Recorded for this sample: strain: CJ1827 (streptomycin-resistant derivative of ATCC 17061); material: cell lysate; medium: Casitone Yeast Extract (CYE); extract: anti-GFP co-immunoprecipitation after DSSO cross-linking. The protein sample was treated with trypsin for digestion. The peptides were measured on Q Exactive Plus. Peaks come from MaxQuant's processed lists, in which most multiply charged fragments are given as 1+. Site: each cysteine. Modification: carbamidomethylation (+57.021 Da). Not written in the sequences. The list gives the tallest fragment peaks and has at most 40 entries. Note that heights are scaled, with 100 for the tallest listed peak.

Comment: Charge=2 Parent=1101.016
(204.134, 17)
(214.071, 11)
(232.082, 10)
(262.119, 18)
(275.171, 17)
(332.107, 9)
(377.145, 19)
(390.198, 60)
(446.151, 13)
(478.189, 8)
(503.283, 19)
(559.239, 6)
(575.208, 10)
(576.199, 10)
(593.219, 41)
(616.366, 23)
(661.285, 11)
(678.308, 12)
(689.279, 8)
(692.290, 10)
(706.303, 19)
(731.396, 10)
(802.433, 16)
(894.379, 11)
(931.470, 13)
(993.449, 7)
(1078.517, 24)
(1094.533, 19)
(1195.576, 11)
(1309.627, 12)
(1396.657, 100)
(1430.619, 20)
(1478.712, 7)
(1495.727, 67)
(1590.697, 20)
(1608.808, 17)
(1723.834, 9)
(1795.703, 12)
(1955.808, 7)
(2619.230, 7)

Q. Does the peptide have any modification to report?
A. Yes, the peptide is modified: deamidation on N17.

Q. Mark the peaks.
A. 204.134 is y2, 262.119 is b2, 275.171 is y3, 332.107 is internal DTD, 377.145 is b3, 390.198 is y4, 446.151 is internal NDTD, 478.189 is b4, 503.283 is y5, 575.208 is b5-H2O, 576.199 is b5-NH3, 593.219 is b5, 616.366 is y6, 678.308 is a6, 689.279 is b6-NH3, 706.303 is b6, 731.396 is y7, 802.433 is y8, 931.470 is y9, 1094.533 is y10, 1195.576 is y11, 1309.627 is y12, 1396.657 is y13, 1495.727 is y14, 1608.808 is y15, 1723.834 is y16

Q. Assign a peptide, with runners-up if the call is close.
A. {"FNDTDIVSNTYEADLIN(deam)AGK": 0.99}

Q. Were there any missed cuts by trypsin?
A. Zero.